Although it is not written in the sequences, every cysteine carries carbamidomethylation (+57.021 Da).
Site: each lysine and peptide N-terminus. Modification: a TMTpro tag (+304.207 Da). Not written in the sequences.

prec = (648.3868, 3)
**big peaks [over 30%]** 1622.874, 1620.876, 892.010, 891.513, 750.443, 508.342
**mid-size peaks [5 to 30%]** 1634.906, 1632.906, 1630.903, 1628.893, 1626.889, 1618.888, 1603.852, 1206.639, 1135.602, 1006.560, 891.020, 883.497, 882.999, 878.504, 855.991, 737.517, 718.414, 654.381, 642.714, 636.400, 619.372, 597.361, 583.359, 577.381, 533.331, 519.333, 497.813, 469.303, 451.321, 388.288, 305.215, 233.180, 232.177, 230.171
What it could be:
1) KAEGAQNQGK (confidence 99%)
Modifications: only the fixed ones
Chemical formula: C65[13C]21H146N18[15N]6O25
Theoretical neutral mass: 1942.1418 Da
Source protein: Ribosome-binding protein 1 (RRBP1, Q9P2E9)
Observed mass: 1942.139 Da
Labelled peaks: 305.22 is whole tag, 451.32 is y1, 469.30 is b3 2+, 497.81 is b4 2+, 508.34 is y2, 533.33 is b5 2+, 597.36 is b6 2+, 619.37 is y3-NH3, 636.40 is y3, 642.71 is prec-NH3 3+, 654.38 is b7 2+, 718.41 is b8 2+, 737.52 is b1, 750.44 is y4, 878.50 is y5, 1006.56 is y7, 1135.60 is y8, 1206.64 is y9

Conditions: Sample origin: Homo sapiens. Recorded for this sample: material: cells. The protease used was trypsin. Dissociation method: HCD.